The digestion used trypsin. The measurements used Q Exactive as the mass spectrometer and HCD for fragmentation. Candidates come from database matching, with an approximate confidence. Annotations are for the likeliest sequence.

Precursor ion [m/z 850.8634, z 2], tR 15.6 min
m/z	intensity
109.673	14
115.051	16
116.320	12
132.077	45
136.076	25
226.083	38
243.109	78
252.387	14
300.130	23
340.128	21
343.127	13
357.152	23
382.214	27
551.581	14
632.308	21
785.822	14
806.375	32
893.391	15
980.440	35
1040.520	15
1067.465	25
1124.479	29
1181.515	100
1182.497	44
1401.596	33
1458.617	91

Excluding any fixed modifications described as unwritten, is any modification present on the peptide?
Yes, it has a heavy SILAC label on R18.

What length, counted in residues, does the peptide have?
18 residues in total.

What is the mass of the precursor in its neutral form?
Multiplying (m/z − 1.00728) by 2 gives a neutral mass of 1699.712 Da.

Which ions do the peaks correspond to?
[(115.051, "internal GG"), (136.076, "Y immonium"), (226.083, "b2-NH3"), (243.109, "b2"), (300.130, "b3"), (340.128, "b4-NH3"), (357.152, "b4"), (382.214, "y4"), (632.308, "y6"), (806.375, "y8"), (893.391, "y9"), (980.440, "y10"), (1067.465, "y11"), (1124.479, "y12"), (1181.515, "y13"), (1401.596, "y15"), (1458.617, "y16")]

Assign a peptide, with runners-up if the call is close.
NQGGYGGSSSSSSYGSGR[Label:13C(6)]
ID confidence: almost certain, 99%